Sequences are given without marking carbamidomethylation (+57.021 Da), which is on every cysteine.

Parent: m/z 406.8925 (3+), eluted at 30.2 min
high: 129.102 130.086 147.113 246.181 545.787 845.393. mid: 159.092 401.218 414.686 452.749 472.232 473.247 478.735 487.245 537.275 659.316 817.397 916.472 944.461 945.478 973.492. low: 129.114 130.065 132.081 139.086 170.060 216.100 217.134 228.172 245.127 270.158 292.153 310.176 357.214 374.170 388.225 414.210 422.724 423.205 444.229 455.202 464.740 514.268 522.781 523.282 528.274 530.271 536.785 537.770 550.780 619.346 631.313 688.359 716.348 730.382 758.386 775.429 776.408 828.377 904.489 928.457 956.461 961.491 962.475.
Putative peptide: KWERPFEVK
Estimated probability: 99%
Molecular formula: C58H87N15O14
Matched intensity: 62%
Precursor neutral mass: 1217.656 Da
Peptide ends: one end was not made by the enzyme
Fragment ions: 129.102 y1-H2O, 129.114 immonium R, 130.086 y1-NH3, 147.113 y1, 159.092 immonium W, 217.134 int PF-CO, 228.172 y2-H2O, 245.127 int PF, 246.181 y2, 292.153 b4-NH3 2+, 310.176 y5 2+, 357.214 y3-H2O, 374.170 int PFE, 388.225 y6 2+, 401.218 prec-NH3 3+, 414.210 b6-NH3 2+, 422.724 b6 2+, 444.229 b3, 452.749 y7 2+, 472.232 int WER, 478.735 b7-NH3 2+, 487.245 b7 2+, 528.274 b8-NH3 2+, 530.271 int ERPF, 536.785 b8 2+, 537.275 y8-NH3 2+, 545.787 y8 2+, 619.346 y5, 904.489 y7, 956.461 b7-NH3, 973.492 b7

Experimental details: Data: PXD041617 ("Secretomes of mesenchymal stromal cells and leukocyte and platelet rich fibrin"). The sample was taken from Homo sapiens. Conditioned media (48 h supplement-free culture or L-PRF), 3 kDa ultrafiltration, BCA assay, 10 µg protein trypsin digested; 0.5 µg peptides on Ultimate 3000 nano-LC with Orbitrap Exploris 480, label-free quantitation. Sample conditions: material: L-PRF conditioned medium; extract: conditioned medium, 3 kDa ultrafiltration. Protease used: trypsin. For these spectra the fragmentation method was HCD.